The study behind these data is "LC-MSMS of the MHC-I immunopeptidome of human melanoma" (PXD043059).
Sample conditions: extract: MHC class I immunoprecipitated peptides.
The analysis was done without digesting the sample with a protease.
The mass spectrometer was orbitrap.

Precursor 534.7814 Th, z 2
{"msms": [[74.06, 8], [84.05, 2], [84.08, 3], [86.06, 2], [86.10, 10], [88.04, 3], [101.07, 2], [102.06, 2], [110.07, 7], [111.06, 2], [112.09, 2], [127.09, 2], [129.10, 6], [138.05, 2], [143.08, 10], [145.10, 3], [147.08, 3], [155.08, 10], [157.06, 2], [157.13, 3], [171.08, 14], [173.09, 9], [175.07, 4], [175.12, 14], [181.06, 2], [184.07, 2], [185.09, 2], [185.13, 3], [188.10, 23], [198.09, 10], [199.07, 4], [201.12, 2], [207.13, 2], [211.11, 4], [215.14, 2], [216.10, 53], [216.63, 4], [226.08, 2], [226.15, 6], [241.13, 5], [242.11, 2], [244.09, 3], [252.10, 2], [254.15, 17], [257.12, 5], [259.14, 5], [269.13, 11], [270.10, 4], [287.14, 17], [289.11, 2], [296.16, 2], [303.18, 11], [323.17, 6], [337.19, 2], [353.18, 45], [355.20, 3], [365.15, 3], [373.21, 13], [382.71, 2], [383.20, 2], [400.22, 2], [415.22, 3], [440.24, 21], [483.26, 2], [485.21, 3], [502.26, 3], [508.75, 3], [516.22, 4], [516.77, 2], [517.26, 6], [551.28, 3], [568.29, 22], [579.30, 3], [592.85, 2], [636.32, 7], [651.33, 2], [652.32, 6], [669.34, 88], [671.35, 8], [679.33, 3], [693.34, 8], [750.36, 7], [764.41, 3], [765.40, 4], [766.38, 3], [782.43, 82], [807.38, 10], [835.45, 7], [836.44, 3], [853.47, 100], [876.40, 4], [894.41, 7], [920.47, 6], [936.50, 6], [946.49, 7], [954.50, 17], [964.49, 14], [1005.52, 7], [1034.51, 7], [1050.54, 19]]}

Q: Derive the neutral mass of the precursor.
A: Take the m/z, subtract 1.00728, multiply what remains by 2, and you get 1067.548 Da.

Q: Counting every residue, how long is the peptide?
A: The peptide is 9 residues long.

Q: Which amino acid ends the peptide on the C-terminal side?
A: Arginine, i.e. R.

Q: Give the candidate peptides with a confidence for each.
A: NTALTQHQR (99%)

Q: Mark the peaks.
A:
74.06 → imm T
84.05 → imm Q-17
86.10 → imm L/I
101.07 → imm Q
110.07 → imm H
112.09 → imm R-17
145.10 → internal-TA-28
155.08 → internal-TA-18
157.13 → internal-AL-28
173.09 → internal-TA
175.12 → y1
185.13 → internal-AL
188.10 → a2
198.09 → b2-18
199.07 → b2-17
215.14 → internal-LT
216.10 → b2
259.14 → a3
269.13 → b3-18
287.14 → b3
303.18 → y2
382.71 → y6-18(2+)
383.20 → y6-17(2+)
400.22 → b4
440.24 → y3
483.26 → b5-18
568.29 → y4
651.33 → y5-18
652.32 → y5-17
669.34 → y5
764.41 → y6-18
765.40 → y6-17
766.38 → b7
782.43 → y6
835.45 → y7-18
836.44 → y7-17
853.47 → y7
936.50 → y8-18

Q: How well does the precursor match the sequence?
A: Calc. m/z 534.7809, error +1.0 ppm.